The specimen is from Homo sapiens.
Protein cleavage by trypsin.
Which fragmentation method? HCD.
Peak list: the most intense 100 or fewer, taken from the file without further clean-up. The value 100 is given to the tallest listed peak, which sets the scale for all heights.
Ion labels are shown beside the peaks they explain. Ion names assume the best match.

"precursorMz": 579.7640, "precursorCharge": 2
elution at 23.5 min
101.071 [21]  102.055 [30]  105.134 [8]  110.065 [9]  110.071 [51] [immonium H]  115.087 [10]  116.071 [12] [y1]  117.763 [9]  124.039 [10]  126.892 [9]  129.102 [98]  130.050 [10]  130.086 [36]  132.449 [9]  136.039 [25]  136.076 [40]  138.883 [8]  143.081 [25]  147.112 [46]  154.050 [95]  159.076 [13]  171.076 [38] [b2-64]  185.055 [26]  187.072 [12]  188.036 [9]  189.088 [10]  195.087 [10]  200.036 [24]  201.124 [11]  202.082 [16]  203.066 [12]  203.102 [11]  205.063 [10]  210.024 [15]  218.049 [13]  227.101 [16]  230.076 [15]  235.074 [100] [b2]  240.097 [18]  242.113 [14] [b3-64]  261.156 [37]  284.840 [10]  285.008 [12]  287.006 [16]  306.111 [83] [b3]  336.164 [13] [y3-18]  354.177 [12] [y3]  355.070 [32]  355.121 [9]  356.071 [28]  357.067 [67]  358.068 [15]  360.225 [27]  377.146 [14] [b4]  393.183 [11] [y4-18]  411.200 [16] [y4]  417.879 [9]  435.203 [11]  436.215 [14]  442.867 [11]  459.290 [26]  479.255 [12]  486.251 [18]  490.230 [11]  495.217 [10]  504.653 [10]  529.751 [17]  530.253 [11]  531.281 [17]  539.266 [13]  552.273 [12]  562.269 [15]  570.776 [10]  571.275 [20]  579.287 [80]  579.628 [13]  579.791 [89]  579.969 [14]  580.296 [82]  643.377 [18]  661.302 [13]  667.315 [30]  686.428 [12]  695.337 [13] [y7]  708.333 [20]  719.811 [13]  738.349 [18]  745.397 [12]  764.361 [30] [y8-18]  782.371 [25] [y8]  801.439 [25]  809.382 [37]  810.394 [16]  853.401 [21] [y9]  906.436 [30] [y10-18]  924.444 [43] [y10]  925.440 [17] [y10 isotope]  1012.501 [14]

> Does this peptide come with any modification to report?
Yes. Present: oxidation on M2.

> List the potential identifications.
SM(ox)AASGNLGHTP
Chance of being right: 99%

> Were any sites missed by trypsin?
Missed sites: 0.